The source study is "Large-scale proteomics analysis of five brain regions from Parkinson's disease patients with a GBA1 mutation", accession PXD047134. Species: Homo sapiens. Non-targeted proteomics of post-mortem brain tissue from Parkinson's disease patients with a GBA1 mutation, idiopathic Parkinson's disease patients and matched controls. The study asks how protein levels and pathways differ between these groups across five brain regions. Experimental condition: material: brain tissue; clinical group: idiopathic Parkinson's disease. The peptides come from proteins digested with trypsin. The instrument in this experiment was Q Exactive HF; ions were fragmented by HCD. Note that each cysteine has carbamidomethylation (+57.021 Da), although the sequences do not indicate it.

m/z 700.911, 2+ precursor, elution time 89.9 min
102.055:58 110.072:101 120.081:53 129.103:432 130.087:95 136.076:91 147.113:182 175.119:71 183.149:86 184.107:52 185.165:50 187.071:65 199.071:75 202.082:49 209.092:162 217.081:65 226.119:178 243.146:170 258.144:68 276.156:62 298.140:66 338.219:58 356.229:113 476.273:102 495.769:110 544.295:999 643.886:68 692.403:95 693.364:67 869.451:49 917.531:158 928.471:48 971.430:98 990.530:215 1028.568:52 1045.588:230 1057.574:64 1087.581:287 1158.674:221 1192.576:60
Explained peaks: 147.113 y1, 276.156 y2, 476.273 y4, 917.531 y8, 1045.588 y9, 1158.674 y10, 643.886 y11++, 243.146 b2, 356.229 b3, 129.103 y1-H2O, 130.087 y1-NH3, 258.144 y2-H2O, 1028.568 y9-NH3, 226.119 b2-NH3, 338.219 b3-H2O, 692.403 parent-NH3++, 102.055 Imm-E
Top hit: NKLQSQLLSIEK
Confidence: 0.99
PTMs: none | Elemental formula: C61H109N17O20 | Share of listed intensity explained: 44% | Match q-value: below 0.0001 | Protein match: Dynamin-1 (DNM1, Q05193) | Residues: 298-309 | Residues whose order the peaks leave open: S5-L8, S9-I10